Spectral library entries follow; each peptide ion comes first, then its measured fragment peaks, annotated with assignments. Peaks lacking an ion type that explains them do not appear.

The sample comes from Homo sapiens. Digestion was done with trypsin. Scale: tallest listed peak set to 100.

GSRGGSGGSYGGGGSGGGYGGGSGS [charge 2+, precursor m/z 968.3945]
136.076	92	immonium Y
145.062	32	b2+
163.070	17	y2+
232.091	30	y3-H2O+
259.105	24	internal GGSG
289.115	27	y4-H2O+
346.136	29	y5-H2O+
364.148	15	y5+
403.162	23	y6-H2O+
421.169	70	y6+
584.230	33	y7+
616.281	25	b8+
703.306	26	b9+
838.379	53	a10+
866.379	100	b10+
923.410	27	b11+
980.414	67	b12+
1037.446	57	b13+
1094.468	50	b14+
1153.504	47	a15+
1181.501	46	b15+
1238.508	23	b16+
1295.546	70	b17+
1352.558	78	b18+
1515.616	53	b19+
1516.632	55	b19+ M+1
1572.636	28	b20+
Reliability: 99%

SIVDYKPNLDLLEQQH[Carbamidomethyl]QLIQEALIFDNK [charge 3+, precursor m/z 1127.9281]
120.081	4	immonium F
129.102	39	y1-H2O+
136.076	7	immonium Y
147.113	5	y1+
173.128	25	a2+
201.123	27	b2+
244.130	4	y2-NH3+
261.156	21	y2+
292.165	12	internal YK
300.193	5	b3+
376.182	10	y3+
415.219	25	b4+
523.251	30	y4+
550.287	8	a5+
560.273	6	b5-H2O+
578.284	8	b5+
636.340	12	y5+
749.419	7	y6+
820.457	5	y7+
949.496	6	y8+
1059.531	5	y9-H2O+
1077.542	6	y9+
1190.636	9	y10+
1303.739	6	y11+
1373.700	5	b23++
1625.857	8	y13+
1950.979	5	b16+
2079.047	12	b17+
2192.131	15	b18+
2237.184	7	y18+
2305.210	17	b19+
2433.257	7	b20+
2562.324	11	b21+
2659.375	23	y22-NH3+
2676.403	100	y22+
3082.590	7	y25+
3381.767	74	parent+
Reliability: 85%